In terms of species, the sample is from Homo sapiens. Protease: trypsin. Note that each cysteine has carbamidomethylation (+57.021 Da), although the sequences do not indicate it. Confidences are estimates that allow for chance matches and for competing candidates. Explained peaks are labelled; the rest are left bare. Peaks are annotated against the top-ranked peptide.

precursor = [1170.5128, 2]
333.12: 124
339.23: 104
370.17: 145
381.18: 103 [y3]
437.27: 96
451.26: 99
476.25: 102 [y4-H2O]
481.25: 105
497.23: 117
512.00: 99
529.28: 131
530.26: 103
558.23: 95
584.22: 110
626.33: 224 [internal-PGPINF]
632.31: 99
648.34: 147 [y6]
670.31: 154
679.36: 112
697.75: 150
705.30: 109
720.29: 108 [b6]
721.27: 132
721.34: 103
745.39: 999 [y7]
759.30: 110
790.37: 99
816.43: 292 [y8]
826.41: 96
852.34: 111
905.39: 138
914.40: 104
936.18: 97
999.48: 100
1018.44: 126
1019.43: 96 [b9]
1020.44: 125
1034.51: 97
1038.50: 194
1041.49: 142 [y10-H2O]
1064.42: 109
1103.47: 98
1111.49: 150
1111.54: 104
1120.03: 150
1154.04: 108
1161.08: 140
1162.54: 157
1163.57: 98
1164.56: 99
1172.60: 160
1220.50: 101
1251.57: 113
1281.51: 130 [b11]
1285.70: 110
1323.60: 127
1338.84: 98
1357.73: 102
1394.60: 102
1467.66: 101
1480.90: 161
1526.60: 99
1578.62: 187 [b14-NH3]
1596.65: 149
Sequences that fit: {"NPTDEYLDAMMNEAPGPINFT": "probable"}
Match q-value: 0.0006; Source protein: Myosin regulatory light chain 12A (MYL12A, P19105); Residues: 63-83; Protein's organism: Homo sapiens; Measured neutral mass: 2339.011 Da